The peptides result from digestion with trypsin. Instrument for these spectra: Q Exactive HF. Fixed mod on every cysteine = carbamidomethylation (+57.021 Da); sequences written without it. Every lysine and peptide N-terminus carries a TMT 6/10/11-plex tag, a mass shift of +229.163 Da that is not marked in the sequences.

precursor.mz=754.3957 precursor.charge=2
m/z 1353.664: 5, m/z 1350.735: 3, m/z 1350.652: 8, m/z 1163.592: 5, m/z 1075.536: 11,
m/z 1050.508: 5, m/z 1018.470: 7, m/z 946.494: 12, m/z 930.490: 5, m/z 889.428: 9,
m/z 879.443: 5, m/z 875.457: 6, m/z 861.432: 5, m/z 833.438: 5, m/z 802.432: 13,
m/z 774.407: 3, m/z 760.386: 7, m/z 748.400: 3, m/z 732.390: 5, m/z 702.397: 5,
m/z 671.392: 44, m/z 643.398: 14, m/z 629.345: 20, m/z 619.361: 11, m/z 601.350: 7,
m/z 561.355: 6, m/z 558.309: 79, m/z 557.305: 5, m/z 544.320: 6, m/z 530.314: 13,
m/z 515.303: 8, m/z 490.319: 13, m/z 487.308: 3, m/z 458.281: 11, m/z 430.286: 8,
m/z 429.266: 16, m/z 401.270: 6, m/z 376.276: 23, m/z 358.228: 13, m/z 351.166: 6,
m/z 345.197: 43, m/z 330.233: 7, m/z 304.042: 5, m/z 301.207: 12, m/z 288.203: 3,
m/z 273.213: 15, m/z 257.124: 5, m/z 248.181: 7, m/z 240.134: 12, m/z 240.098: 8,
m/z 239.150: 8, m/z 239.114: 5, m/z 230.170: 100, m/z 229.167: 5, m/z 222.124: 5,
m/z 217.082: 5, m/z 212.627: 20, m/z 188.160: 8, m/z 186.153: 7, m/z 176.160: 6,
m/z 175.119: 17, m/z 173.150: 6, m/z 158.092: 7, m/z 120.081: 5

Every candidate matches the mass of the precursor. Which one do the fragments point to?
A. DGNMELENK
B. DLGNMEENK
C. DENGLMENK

It's B: DLGNMEENK. How many b and y ions does each candidate match? 7 for A, 14 for B and 7 for C.

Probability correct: 99%
Ions assigned: 376.276 [y1], 490.319 [y2], 619.361 [y3], 748.400 [y4], 879.443 [y5], 1050.508 [y7], 1163.592 [y8], 345.197 [b1], 458.281 [b2], 515.303 [b3], 629.345 [b4], 760.386 [b5], 889.428 [b6], 1018.470 [b7], 601.350 [y3-H2O], 861.432 [y5-H2O], 430.286 [a2], 487.308 [a3], 732.390 [a5], 230.170 [tag ion]